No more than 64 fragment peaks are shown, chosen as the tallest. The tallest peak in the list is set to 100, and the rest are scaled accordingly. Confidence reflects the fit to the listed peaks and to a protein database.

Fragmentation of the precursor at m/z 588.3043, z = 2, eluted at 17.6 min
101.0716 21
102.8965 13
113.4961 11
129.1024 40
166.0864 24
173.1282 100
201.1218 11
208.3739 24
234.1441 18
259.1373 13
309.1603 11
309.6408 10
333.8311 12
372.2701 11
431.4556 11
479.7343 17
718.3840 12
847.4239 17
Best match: SLQENKNQSK - 90%
Elemental formula: C47H82N16O19
Error: -0.1 ppm
Explained intensity: 63%
Cleavages seen: 4 of 9
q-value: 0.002
Protein: Golgin subfamily A member 4 (GOLGA4, Q13439)
Location: 579-588
Observed mass: 1174.594 Da
Order not shown by the fragments: S1-L2, N5-Q8, S9-K10
Identified fragments:
101.0716 21 Imm-Q
102.8965 13 unassigned
113.4961 11 unassigned
129.1024 40 y_1-H2O
166.0864 24 unassigned
173.1282 100 a_2
201.1218 11 b_2
208.3739 24 unassigned
234.1441 18 y_2
259.1373 13 unassigned
309.1603 11 unassigned
309.6408 10 unassigned
333.8311 12 unassigned
372.2701 11 unassigned
431.4556 11 unassigned
479.7343 17 y_8-NH3++
718.3840 12 y_6
847.4239 17 y_7

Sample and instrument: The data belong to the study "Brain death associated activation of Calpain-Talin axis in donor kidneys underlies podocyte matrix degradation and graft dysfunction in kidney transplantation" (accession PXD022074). This sample is of Homo sapiens origin. Experimental condition: run type: fraction series; material: kidney cortex biopsy, pooled; fraction: gel slice 04. Digestion of the proteins employed trypsin. Instrument | Q Exactive HF.